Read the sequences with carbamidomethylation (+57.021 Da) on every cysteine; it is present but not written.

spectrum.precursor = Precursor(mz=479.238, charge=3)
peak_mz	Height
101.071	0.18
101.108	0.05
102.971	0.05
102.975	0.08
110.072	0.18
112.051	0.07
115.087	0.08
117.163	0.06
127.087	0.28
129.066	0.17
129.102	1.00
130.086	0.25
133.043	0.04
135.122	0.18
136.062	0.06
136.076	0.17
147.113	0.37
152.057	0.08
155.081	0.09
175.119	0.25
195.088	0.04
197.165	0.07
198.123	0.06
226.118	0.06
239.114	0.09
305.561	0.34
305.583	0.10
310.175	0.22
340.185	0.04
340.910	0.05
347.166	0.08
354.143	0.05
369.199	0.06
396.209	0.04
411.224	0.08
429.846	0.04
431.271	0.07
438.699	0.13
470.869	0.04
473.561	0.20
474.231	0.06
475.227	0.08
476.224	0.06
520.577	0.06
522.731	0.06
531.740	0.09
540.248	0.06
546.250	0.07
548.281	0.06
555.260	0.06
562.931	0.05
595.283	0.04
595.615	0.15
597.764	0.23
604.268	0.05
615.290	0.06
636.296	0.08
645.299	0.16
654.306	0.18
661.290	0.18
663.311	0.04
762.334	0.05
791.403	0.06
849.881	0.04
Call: KLDQCKDHTYK 99%
Calculated monoisotopic mass: 1434.6925 Da
Bonds covered: 10 of 10
Species: Mus musculus
Precursor neutral mass: 1434.692 Da
Stretches of unproven order: none
Fragment ions: {"immonium Q": 101.071, "a1": 101.108, "immonium H": 110.072, "y1-H2O": 129.102, "y1-NH3": 130.086, "immonium C(cam)": 133.043, "immonium Y": 136.076, "y1": 147.113, "y2": 310.175, "b3-NH3": 340.185, "internal DHT": 354.143, "y6++": 396.209, "y3": 411.224, "prec-NH3+++": 473.561, "y7++": 476.224, "y8-NH3++": 531.740, "y8++": 540.248, "y4": 548.281, "b9-NH3++": 555.260, "y9++": 597.764, "b10-H2O++": 636.296, "b5": 645.299, "y10++": 654.306, "y5": 663.311, "y6": 791.403}

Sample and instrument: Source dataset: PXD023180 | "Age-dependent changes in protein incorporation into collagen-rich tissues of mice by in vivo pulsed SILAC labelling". Sample from Mus musculus. The sample: treatment: pulsed SILAC heavy lysine diet. The enzyme used for digestion was trypsin. Fragmented by HCD.